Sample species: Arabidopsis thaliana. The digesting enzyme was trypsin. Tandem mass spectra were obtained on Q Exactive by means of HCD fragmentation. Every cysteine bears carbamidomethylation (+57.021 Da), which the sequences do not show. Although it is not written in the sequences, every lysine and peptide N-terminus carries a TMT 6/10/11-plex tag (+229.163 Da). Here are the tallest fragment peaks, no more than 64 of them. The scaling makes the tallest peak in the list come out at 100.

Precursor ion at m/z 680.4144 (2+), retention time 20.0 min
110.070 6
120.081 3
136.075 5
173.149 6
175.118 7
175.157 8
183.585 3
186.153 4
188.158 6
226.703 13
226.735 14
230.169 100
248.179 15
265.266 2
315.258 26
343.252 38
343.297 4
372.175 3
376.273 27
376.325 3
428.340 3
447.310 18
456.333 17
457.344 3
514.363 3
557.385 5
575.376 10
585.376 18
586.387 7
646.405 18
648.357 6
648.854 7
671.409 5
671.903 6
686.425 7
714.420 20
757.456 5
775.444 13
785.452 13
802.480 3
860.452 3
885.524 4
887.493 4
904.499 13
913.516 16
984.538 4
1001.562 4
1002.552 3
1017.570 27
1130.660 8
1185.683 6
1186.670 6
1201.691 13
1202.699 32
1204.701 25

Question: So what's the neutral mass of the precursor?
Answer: Neutral mass: 1358.814 Da; formula: (m/z − 1.00728) × 2.

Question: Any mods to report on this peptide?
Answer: No modification to report.

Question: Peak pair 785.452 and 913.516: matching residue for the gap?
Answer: The residue mass of glutamine (Q) is 128.059, which matches the gap of 128.064.

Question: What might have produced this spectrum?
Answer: ILEEAQAK (confidence 99%)

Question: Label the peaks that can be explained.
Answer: 230.169 whole tag; 315.258 a1; 343.252 b1; 372.175 int LEE; 376.273 y1; 428.340 a2; 447.310 y2; 456.333 b2; 457.344 b2+i; 557.385 a3; 575.376 y3; 585.376 b3; 586.387 b3+i; 646.405 y4; 671.409 prec-H2O²⁺; 671.903 prec-NH3²⁺; 686.425 a4; 714.420 b4; 757.456 a5; 775.444 y5; 785.452 b5; 885.524 a6; 904.499 y6; 913.516 b6; 984.538 b7; 1017.570 y7

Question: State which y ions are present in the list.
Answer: y1, y2, y3, y4, y5, y6 and y7.

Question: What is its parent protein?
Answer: (thale cress) hypothetical protein (AT9943_LOCUS16536, A0A7G2F559), residues 440 to 447 (not unique: other genes encoding it, 4).

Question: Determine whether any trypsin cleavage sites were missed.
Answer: Count: 0.

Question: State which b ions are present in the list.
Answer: b1, b2, b3, b4, b5, b6 and b7.